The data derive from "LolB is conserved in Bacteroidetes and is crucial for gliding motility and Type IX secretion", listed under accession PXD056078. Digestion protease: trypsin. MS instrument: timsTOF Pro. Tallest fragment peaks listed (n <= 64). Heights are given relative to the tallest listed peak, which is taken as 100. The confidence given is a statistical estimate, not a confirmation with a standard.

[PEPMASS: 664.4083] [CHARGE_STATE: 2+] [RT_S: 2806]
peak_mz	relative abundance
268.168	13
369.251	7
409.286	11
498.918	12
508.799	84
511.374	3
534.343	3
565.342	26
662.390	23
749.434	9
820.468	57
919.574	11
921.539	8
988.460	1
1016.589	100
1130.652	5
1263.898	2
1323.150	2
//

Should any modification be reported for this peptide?
No, none.

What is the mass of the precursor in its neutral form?
First m/z − 1.00728, then × 2: 1326.802 Da.

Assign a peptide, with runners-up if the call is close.
VVIPVASGAIFVR [near certain]

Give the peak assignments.
268.168 is int PVA; 409.286 is b4; 508.799 is y10^2+; 534.343 is y4; 565.342 is y11^2+; 662.390 is y6; 749.434 is y7; 820.468 is y8; 1016.589 is y10

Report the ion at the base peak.
m/z 1016.589, ion y10, the last 10 residues (PVASGAIFVR), charge 1+.

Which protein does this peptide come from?
Phosphatidylglycerol--prolipoprotein diacylglyceryl transferase (lgt, A0A1M7C0U2), residues 139 to 151.

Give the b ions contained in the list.
b4.